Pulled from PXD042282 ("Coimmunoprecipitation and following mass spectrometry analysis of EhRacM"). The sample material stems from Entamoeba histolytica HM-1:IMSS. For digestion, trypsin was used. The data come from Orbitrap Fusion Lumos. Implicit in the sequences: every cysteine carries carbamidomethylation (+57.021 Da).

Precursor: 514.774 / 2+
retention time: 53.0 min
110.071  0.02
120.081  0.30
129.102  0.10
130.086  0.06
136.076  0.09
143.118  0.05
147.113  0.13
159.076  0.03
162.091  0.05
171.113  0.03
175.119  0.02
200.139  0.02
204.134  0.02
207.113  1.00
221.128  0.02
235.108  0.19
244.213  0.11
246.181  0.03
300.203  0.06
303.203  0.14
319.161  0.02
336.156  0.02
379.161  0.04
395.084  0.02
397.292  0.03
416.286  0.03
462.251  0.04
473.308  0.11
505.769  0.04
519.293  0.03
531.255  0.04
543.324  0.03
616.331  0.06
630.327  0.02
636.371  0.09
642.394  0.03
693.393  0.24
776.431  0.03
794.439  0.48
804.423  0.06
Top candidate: SFTGYGIGVK (high)
PTMs: none
Chemical formula: C48H73N11O14
Monoisotopic mass: 1027.5338 Da
Explained intensity: 83%
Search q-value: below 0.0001
Fragment ions:
120.08  imm F
129.10  y1-H2O
130.09  y1-NH3
136.08  imm Y
143.12  internal GI-CO
147.11  y1
159.08  internal TG
171.11  internal GI
207.11  a2
235.11  b2
246.18  y2
303.20  y3
336.16  b3
379.16  internal TGYG
416.29  y4
462.25  y9-H2O(2+)
473.31  y5
505.77  prec-H2O(2+)
636.37  y6
693.39  y7
776.43  y8-H2O
794.44  y8